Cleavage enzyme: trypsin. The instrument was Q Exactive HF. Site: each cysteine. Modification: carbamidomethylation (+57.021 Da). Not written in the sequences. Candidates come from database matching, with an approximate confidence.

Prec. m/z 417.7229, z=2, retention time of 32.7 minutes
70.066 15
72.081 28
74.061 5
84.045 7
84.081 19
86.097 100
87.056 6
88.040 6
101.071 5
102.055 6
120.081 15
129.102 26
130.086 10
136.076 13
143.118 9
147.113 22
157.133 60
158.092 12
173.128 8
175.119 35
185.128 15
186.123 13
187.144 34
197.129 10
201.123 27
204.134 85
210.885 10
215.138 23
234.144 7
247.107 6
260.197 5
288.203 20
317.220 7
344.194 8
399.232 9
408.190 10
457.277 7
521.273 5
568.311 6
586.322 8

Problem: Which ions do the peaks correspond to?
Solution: imm(L/I) = 86.097; y2+ = 204.134; a2+ = 157.133; y1-H2O+ = 129.102; y1+ = 147.113; imm(K-NH3) = 84.081; b2+ = 185.128; y2-H2O+ = 186.123; y4+ = 408.190; y1-NH3+ = 130.086; y4-CH4SO+ = 344.194; y6-CH4SO+ = 586.322; y5-CH4SO+ = 457.277; imm(E-H2O) = 84.045; imm(E) = 102.055; y5+ = 521.273

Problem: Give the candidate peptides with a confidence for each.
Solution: AIEIGM[Oxidation]GK [99%]

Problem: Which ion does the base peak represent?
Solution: What appears at m/z 86.097 is imm(L/I), namely the immonium ion of leucine or isoleucine.

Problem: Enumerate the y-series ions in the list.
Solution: y1, y2, y4 and y5.